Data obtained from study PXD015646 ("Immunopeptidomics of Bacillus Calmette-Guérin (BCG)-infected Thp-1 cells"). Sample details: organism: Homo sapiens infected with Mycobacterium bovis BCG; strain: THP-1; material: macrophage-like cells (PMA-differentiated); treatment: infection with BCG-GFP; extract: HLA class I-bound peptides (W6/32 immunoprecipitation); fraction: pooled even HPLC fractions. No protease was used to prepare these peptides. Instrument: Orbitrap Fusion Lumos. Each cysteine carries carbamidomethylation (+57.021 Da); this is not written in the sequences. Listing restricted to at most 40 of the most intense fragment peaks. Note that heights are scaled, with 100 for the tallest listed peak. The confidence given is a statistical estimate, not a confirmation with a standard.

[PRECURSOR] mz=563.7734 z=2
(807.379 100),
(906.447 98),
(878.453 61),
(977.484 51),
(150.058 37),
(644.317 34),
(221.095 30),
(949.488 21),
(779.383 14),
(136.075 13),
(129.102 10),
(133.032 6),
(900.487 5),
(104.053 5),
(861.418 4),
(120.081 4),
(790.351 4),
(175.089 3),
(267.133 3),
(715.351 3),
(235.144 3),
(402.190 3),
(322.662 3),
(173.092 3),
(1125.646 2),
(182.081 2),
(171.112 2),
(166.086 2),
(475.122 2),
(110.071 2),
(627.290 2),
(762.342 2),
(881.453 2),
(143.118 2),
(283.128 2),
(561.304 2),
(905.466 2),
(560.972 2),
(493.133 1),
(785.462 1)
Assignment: NMRIEYVAM (prob. 0.99)
Formula: C48H79N13O14S2; Calculated monoisotopic mass: 1125.5311 Da; Share of listed intensity explained: 88%; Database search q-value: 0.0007; Source protein: KICSTOR complex protein SZT2 (SZT2, Q5T011); Protein positions: 436-444; Residues whose order the peaks leave open: N1-M2, I4-E5
Interpreted peaks: imm(M) 104.05, imm(Y) 136.08, internal VA-CO 143.12, y1+ 150.06, internal VA 171.11, y2+ 221.10, b5++ 322.66, b3+ 402.19, b5-NH3+ 627.29, b5+ 644.32, a6+ 779.38, b6-NH3+ 790.35, b6+ 807.38, a7+ 878.45, y7+ 881.45, b7+ 906.45, a8+ 949.49, b8+ 977.48